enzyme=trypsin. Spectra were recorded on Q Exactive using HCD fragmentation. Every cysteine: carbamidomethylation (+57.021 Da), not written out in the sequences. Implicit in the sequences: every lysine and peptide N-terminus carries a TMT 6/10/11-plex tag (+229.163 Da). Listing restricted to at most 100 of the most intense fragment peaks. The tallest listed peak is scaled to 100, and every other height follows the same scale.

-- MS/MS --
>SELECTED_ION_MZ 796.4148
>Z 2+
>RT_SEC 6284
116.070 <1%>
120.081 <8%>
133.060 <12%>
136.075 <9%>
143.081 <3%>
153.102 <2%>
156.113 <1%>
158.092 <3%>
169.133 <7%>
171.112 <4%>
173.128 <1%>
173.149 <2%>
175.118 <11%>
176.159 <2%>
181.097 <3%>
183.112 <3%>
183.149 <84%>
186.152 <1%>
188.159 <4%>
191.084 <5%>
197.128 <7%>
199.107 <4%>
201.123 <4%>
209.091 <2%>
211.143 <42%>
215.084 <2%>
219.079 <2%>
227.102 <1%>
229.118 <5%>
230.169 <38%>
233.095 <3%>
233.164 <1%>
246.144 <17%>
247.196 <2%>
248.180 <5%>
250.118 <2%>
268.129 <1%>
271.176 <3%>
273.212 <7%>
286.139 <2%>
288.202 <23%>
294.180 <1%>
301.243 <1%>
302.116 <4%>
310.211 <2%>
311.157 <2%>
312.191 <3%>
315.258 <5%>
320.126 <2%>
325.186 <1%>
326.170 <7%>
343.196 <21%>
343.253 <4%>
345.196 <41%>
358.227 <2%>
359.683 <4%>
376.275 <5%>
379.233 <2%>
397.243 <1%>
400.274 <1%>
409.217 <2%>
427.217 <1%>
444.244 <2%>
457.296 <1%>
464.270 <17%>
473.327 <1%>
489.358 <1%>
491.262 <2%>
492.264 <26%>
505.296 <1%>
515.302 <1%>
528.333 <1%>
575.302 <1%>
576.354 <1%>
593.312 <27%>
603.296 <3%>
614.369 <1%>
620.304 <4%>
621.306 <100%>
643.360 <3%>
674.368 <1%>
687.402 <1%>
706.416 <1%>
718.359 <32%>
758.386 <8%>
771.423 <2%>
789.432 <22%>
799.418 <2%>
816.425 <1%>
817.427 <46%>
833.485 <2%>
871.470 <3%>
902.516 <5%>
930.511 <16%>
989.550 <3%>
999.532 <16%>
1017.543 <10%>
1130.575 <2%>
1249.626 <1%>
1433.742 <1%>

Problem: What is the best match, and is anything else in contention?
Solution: DFEPVLSMTPLN, 99%

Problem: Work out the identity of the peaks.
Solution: {"133.060": "y(1)", "246.144": "y(2)", "343.196": "y(3)", "444.244": "y(4)", "345.196": "b(1)", "492.264": "b(2)", "621.306": "b(3)", "718.359": "b(4)", "817.427": "b(5)", "930.511": "b(6)", "1017.543": "b(7)", "1249.626": "b(9)", "229.118": "y(2)-NH3", "325.186": "y(3)-H2O", "326.170": "y(3)-NH3", "427.217": "y(4)-NH3", "603.296": "b(3)-H2O", "799.418": "b(5)-H2O", "999.532": "b(7)-H2O", "1130.575": "b(8)-H2O", "464.270": "a(2)", "593.312": "a(3)", "789.432": "a(5)", "902.516": "a(6)", "989.550": "a(7)", "169.133": "int. PV-CO", "171.112": "int. TP-CO", "173.128": "int. LS-CO", "181.097": "int. TP-H2O", "183.112": "int. LS-H2O", "183.149": "int. PL-CO", "191.084": "int. SM-CO", "197.128": "int. PV", "199.107": "int. TP", "201.123": "int. LS", "209.091": "int. EP-H2O", "211.143": "int. PL", "215.084": "int. MT-H2O", "219.079": "int. SM", "227.102": "int. EP", "233.095": "int. MT", "294.180": "int. TPL-H2O", "302.116": "int. SMT-H2O", "310.211": "int. PVL", "312.191": "int. TPL", "320.126": "int. SMT", "397.243": "int. PVLS", "120.081": "imm F", "230.169": "whole tag"}

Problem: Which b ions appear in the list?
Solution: b1, b2, b3, b4, b5, b6, b7 and b9.

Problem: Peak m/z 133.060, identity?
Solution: m/z 133.060 is assigned as y(1), that is, the last residue (N), charge 1+.